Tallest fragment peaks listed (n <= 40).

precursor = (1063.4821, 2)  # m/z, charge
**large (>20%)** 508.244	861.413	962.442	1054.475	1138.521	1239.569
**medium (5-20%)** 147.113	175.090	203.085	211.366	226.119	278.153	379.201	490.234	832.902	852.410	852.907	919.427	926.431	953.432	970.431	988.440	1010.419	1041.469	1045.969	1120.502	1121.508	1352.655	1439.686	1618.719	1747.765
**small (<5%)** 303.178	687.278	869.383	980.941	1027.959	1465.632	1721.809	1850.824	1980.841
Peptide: AMSDGPQSLTPDRFDETMK 0.99
Error: +1.9 ppm
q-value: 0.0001
Species: Synechocystis sp.
Order taken from the database: S3-D4, P6-Q7, D12-D15
Interpreted peaks: 147.113 is y1 | 175.090 is a2 | 203.085 is b2 | 226.119 is int(PQ) | 278.153 is y2 | 379.201 is y3 | 490.234 is y4-18 | 508.244 is y4 | 687.278 is b7 | 832.902 is y14^2+ | 852.410 is y15-18^2+ | 852.907 is y15-17^2+ | 861.413 is y15^2+ | 869.383 is b9-18 | 953.432 is y17-18^2+ | 962.442 is y17^2+ | 970.431 is b10-18 | 988.440 is b10 | 1027.959 is y18^2+ | 1041.469 is y8 | 1054.475 is p-18^2+ | 1120.502 is y9-18 | 1138.521 is y9 | 1239.569 is y10 | 1352.655 is y11 | 1439.686 is y12 | 1618.719 is b15 | 1721.809 is y15 | 1747.765 is b16

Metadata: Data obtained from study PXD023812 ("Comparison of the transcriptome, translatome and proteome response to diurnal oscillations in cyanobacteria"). organism=Synechocystis sp. PCC 6803 substr. GT-I. Recorded for this sample: strain: PCC 6803 substrain GT-I; material: cells; medium: BG-11; setting: turbidostat photobioreactor, artificial day-night light regime, 7% CO2. Protease used: trypsin. Note that the data were acquired on Q Exactive HF with HCD fragmentation.